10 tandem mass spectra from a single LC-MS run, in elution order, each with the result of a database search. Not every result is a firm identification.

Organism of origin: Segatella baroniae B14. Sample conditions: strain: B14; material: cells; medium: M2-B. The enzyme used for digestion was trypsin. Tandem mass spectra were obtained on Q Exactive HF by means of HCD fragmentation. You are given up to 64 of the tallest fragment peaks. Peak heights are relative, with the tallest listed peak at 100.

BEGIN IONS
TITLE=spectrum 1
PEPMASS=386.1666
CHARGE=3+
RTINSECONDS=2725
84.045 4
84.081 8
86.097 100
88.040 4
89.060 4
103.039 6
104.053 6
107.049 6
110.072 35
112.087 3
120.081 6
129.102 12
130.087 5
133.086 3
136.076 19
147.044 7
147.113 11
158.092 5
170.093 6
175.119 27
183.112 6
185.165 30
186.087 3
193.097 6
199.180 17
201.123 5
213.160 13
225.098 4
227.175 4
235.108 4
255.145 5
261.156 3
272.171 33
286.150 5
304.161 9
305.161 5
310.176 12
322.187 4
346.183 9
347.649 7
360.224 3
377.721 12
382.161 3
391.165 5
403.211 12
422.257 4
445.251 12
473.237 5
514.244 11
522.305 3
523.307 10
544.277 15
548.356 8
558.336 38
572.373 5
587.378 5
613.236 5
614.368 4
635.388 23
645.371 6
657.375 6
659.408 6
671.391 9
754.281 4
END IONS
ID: LDESVGEMPR and an aluminium ion in place of three protons (+23.958 Da), position not fixed by the fragments
Confidence in the match: 40%
Competing matches: something else (confidence 60%)
Annotation:
E-H2O immonium	84.045
L/I immonium	86.097
D immonium	88.040
M immonium	104.053
R-NH3 immonium	112.087
y1-NH3+	158.092
y1+	175.119
a2+	201.123
y2-NH3+	255.145
y2+	272.171
y6-H2O++	347.649
y7-H2O++	391.165
y3+	403.211
y5+	613.236
b7+	754.281

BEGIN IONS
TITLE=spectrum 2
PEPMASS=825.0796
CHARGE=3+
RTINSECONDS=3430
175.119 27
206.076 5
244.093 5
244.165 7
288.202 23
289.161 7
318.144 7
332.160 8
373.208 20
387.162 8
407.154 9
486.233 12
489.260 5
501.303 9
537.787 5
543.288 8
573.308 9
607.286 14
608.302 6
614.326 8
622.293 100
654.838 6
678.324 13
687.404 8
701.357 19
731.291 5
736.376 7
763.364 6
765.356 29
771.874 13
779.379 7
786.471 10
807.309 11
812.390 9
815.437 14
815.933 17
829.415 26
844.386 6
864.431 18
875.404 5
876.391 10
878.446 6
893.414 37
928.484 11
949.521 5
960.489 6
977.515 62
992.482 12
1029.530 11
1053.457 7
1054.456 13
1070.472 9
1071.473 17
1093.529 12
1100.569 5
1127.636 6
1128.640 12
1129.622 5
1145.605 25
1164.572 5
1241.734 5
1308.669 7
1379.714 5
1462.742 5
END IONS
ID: VVNTGHQQLPAYATVQSAGM[Oxidation]DLR picked at isotope +1
Confidence in the match: 99%
Chemical formula: C105H170N32O35S | Protein: Deoxyuridine 5'-triphosphate nucleotidohydrolase (dut, D8DU86) | Residues: 6-28 | Order not shown by the fragments: V1-Q7, G19-D21
Annotation:
y1+	175.119
y2+	288.202
PAY internal	332.160
b9++	489.260
b10++	537.787
y5-CH4SO+	543.288
b11++	573.308
y5+	607.286
y6-CH4SO+	614.326
b12++	654.838
y6+	678.324
y7-CH4SO+	701.357
b7+	736.376
y7+	765.356
y8-CH4SO+	829.415
b8+	864.431
y8-H2O+	875.404
y8-NH3+	876.391
y8+	893.414
y9-CH4SO+	928.484
a9+	949.521
b9-NH3+	960.489
b9+	977.515
y9+	992.482
y10-CH4SO+	1029.530
y10+	1093.529
y11-CH4SO+	1100.569
b11+	1145.605
y11+	1164.572
b12+	1308.669
b13+	1379.714
b14-H2O+	1462.742

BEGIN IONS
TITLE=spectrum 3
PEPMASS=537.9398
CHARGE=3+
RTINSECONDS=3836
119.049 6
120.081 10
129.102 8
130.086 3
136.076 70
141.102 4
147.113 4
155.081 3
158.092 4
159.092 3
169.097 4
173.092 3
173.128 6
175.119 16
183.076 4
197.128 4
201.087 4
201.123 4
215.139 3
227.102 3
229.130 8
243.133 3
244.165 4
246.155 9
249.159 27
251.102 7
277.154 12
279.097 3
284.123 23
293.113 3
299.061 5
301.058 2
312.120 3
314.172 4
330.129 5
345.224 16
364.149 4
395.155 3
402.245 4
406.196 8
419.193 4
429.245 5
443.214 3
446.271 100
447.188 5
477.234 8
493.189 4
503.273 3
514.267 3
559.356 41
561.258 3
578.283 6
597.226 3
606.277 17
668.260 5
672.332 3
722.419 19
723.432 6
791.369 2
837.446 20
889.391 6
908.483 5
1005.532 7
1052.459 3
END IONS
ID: YLEAEPADYITVAR picked at isotope +1
Confidence in the match: 99%
Chemical formula: C73H111N17O24 | Protein: Alpha-glucosidase (susB, D8DXY7) | Residues: 613-626 | Order not shown by the fragments: Y1-L2
Annotation:
Y immonium	136.076
PA-CO internal	141.102
y1-NH3+	158.092
PA internal	169.097
EA-CO internal	173.092
TV-CO internal	173.128
y1+	175.119
EA-H2O internal	183.076
IT-H2O internal	197.128
EA internal	201.087
TV internal	201.123
IT internal	215.139
EP internal	227.102
y2-NH3+	229.130
LE internal	243.133
y2+	246.155
a2+	249.159
DY-CO internal	251.102
b2+	277.154
DY internal	279.097
PAD internal	284.123
EAE-H2O internal	312.120
LEA internal	314.172
EAE internal	330.129
y3+	345.224
b3+	406.196
y4-NH3+	429.245
LEAE internal	443.214
y4+	446.271
PADY internal	447.188
b4+	477.234
y9++	503.273
y5+	559.356
a5+	578.283
b5+	606.277
y6+	722.419
y7+	837.446
b8+	889.391
y8+	908.483
y9+	1005.532
b9+	1052.459

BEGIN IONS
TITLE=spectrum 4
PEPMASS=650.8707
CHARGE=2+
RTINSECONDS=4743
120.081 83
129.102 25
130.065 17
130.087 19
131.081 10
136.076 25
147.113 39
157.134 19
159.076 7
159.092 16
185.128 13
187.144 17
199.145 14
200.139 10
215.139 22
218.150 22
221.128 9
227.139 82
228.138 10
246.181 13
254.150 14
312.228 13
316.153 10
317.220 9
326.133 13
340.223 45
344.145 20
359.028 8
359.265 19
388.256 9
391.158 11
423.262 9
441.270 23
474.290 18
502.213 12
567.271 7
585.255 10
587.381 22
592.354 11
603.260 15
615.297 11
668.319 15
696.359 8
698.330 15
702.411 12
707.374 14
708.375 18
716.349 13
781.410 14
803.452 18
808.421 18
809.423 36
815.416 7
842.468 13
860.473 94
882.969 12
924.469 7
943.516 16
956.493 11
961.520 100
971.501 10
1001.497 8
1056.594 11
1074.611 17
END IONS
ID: [Formyl]-VVLTGTDLDLVK
Confidence in the match: 85%
Competing matches: something else (confidence 15%)
Chemical formula: C58H101N13O20 | Protein: Putative polygalacturonase (PBR_0366, D8DY17) | Residues: 393-404 | Order not shown by the fragments: V1-V2, T6-D7
Annotation:
y1-H2O+	129.102
y1-NH3+	130.087
TG-CO internal	131.081
y1+	147.113
TG internal	159.076
LT-CO internal	187.144
a2+	199.145
LT internal	215.139
b2+	227.139
y2+	246.181
a3+	312.228
b3+	340.223
DLD internal	344.145
y3+	359.265
b4-H2O+	423.262
b4+	441.270
y4+	474.290
y5+	587.381
b7-H2O+	696.359
y7+	803.452
y8-H2O+	842.468
y8+	860.473
b9-H2O+	924.469
y9-H2O+	943.516
y9+	961.520
y10-H2O+	1056.594
y10+	1074.611

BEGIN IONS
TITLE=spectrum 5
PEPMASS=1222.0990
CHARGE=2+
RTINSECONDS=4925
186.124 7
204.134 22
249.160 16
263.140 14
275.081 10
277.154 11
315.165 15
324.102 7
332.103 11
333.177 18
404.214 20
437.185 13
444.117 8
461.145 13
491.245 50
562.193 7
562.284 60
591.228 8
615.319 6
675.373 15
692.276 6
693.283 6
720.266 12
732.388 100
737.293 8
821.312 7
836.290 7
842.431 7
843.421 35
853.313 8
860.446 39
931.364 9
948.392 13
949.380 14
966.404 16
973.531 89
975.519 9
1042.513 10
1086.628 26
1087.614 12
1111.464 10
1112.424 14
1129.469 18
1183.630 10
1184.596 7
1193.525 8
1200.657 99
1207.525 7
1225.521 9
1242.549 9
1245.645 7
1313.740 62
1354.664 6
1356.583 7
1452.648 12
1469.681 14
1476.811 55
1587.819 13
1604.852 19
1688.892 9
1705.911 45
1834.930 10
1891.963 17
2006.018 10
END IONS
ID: LYC[Carbamidomethyl]NGETQYINILQGLASAEGK picked at isotope +1
Confidence in the match: 99%
Chemical formula: C106H168N28O36S | Protein: Nucleic acid-binding domain protein (PBR_2165, D8DWT7) | Residues: 101-122 | Order not shown by the fragments: L1-Y2, G5-E6, G21-K22
Annotation:
y2-H2O+	186.124
y2+	204.134
a2+	249.160
C[Carbamidomethyl]N internal	275.081
b2+	277.154
y3-H2O+	315.165
YC[Carbamidomethyl] internal	324.102
C[Carbamidomethyl]NG internal	332.103
y3+	333.177
y4+	404.214
b3+	437.185
C[Carbamidomethyl]NGE internal	461.145
y5+	491.245
y6+	562.284
b5-NH3+	591.228
y7+	675.373
b6-NH3+	720.266
y8+	732.388
b6+	737.293
b7-NH3+	821.312
y9-H2O+	842.431
y9-NH3+	843.421
y9+	860.446
b8-H2O+	948.392
b8-NH3+	949.380
b8+	966.404
y10+	973.531
b9+	1129.469
y12-NH3+	1183.630
y12+	1200.657
b10-NH3+	1225.521
b10+	1242.549
y13+	1313.740
b11+	1356.583
b12-NH3+	1452.648
b12+	1469.681
y14+	1476.811
y15+	1604.852
y16-NH3+	1688.892
y16+	1705.911
y18+	1891.963
y19+	2006.018

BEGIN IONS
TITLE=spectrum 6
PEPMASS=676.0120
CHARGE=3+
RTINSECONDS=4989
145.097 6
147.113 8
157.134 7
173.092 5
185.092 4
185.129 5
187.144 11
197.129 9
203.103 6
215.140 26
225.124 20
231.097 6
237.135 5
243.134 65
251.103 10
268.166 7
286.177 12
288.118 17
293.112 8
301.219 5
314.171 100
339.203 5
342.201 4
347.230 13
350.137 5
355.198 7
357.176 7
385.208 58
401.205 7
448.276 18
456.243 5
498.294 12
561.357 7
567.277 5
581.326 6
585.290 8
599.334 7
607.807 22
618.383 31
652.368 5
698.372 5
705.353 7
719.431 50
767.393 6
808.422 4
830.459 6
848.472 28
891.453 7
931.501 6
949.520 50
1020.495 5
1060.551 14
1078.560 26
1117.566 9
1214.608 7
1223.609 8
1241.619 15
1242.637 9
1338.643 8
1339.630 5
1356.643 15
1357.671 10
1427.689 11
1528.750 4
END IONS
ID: [Formyl]-TLAALTADYETETGLTTVK
Confidence in the match: 85%
Competing matches: something else (confidence 15%)
Chemical formula: C88H144N20O34 | Protein: Putative lipoprotein (PBR_0668, D8DZR1) | Residues: 183-201 | Order not shown by the fragments: T1-L2, T17-V18
Annotation:
TA-CO internal	145.097
y1+	147.113
LA-CO internal	157.134
TA internal	173.092
TT-H2O internal	185.092
LA internal	185.129
TT internal	203.103
a2+	215.140
b2-H2O+	225.124
ET internal	231.097
b2+	243.134
a3+	286.177
TAD internal	288.118
YE internal	293.112
b3+	314.171
y3+	347.230
ADY internal	350.137
b4+	385.208
LTAD internal	401.205
y4+	448.276
b5+	498.294
y5+	561.357
b6-H2O+	581.326
b6+	599.334
y6+	618.383
b7-H2O+	652.368
y7+	719.431
b8-H2O+	767.393
y8-H2O+	830.459
y8+	848.472
y9-H2O+	931.501
y9+	949.520
y10-H2O+	1060.551
y10+	1078.560
y11-H2O+	1223.609
y11+	1241.619
y12-H2O+	1338.643
y12-NH3+	1339.630
y12+	1356.643
y13+	1427.689
y14+	1528.750

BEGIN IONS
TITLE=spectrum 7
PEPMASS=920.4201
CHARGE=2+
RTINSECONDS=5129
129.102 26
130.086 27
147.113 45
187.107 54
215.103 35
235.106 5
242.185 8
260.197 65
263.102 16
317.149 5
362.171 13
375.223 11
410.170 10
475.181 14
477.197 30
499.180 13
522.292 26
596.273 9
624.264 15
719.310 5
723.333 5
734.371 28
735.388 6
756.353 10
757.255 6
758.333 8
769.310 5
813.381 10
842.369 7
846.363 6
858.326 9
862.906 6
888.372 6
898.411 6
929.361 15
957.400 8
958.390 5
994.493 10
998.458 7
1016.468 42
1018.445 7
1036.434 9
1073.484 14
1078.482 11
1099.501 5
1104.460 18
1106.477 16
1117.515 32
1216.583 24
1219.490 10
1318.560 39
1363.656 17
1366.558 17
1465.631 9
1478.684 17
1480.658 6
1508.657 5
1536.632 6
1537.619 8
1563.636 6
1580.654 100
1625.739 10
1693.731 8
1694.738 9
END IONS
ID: not identified

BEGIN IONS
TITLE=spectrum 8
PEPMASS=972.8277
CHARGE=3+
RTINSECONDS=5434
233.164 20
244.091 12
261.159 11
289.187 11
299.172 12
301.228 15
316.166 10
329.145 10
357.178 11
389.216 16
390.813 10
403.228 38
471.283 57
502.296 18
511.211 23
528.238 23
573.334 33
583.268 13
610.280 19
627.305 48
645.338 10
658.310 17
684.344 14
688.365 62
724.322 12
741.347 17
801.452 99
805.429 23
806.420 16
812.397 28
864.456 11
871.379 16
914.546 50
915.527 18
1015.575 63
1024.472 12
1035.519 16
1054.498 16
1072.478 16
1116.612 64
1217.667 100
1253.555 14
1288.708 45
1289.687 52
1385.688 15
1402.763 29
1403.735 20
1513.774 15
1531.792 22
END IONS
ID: AVQDNVNATQTEIENATTTLIDAVNAAK picked at isotope +1
Confidence in the match: 98%
Chemical formula: C121H203N35O48 | Protein: Uncharacterized protein (PBR_0402, D8DUC9) | Residues: 506-533 | Order not shown by the fragments: A1-Q3, D4-N5, T9-I13, A26-K28
Annotation:
QD internal	244.091
y3+	289.187
b3+	299.172
DNV internal	329.145
IEN internal	357.178
y4+	403.228
y5+	502.296
b5-NH3+	511.211
b5+	528.238
y6+	573.334
b6-NH3+	610.280
b6+	627.305
y7+	688.365
b7-NH3+	724.322
b7+	741.347
y8+	801.452
b8+	812.397
y9+	914.546
y10+	1015.575
b10-NH3+	1024.472
y11+	1116.612
y12+	1217.667
b12-H2O+	1253.555
y13+	1288.708
y14+	1402.763
y15-H2O+	1513.774
y15+	1531.792

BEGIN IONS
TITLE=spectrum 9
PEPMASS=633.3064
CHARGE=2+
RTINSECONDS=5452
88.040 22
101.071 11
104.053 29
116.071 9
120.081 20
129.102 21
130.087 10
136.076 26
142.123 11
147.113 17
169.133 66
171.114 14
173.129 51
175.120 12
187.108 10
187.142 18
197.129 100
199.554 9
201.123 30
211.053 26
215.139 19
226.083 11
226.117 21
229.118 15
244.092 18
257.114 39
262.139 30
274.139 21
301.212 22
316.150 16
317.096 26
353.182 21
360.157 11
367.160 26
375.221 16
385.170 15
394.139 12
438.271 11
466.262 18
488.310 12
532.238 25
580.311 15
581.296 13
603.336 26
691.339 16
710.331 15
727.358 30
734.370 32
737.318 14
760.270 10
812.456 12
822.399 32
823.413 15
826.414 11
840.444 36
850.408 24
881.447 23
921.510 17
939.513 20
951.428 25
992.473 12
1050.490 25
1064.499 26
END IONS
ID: [Formyl]-LDQFMDLIDK
Confidence in the match: 85%
Competing matches: something else (confidence 15%)
Chemical formula: C56H88N12O19S | Protein: OmpA family protein (PBR_0350, D8DY01) | Residues: 270-279 | Order not shown by the fragments: L1-D2
Annotation:
D immonium	88.040
Q immonium	101.071
M immonium	104.053
F immonium	120.081
y1-H2O+	129.102
y1-NH3+	130.087
y1+	147.113
a2+	229.118
b2+	257.114
y2+	262.139
MDL internal	360.157
b3-H2O+	367.160
y3+	375.221
b3+	385.170
y4+	488.310
b4+	532.238
y5+	603.336
y6+	734.370
y7+	881.447
y8-NH3+	992.473

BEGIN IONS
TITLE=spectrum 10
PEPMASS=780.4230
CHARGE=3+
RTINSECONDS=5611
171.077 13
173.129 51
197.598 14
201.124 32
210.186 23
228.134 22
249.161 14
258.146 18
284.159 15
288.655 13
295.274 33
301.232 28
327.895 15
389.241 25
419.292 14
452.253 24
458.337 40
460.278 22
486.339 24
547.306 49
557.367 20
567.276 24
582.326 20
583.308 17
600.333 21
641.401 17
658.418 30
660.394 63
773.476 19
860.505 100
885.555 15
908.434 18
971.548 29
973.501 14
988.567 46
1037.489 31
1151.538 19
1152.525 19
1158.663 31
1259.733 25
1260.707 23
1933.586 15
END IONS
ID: TVTANLSSGTFTGLQSILSALEK picked at isotope +1
Confidence in the match: 99%
Chemical formula: C102H172N26O36 | Protein: Pectate lyase/Amb allergen (PBR_2104, D8DY66) | Residues: 209-231 | Order not shown by the fragments: T1-V2, T3-L6, S7-F11, G13-L14, L21-K23
Annotation:
a2+	173.129
b2+	201.124
NL internal	228.134
y2-H2O+	258.146
b3-H2O+	284.159
y3+	389.241
y4+	460.278
y5+	547.306
b6-H2O+	582.326
b6-NH3+	583.308
b6+	600.333
y6+	660.394
y7+	773.476
y8+	860.505
y9-NH3+	971.548
y9+	988.567
y11+	1158.663
y12+	1259.733